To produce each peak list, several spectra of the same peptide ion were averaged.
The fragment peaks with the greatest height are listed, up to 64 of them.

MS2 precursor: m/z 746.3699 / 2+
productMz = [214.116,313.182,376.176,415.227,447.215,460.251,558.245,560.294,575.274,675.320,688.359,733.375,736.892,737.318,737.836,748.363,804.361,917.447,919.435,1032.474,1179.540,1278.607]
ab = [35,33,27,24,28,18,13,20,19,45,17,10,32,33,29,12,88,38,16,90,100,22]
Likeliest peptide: VNVFDIEDLAN(deam)GGK (99%)
Modifications: deamidation on N11
Explained intensity: 83%
Fragment annotation: 214.116 is b(2); 313.182 is b(3); 376.176 is y(4); 447.215 is y(5); 460.251 is b(4); 558.245 is b(5)-NH3; 560.294 is y(6); 575.274 is b(5); 675.320 is y(7); 688.359 is b(6); 737.836 is prec-NH3^2+; 804.361 is y(8); 917.447 is y(9); 1032.474 is y(10); 1179.540 is y(11); 1278.607 is y(12)

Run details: Sampled organism(s): Zea mays. Method used for fragmentation: CID.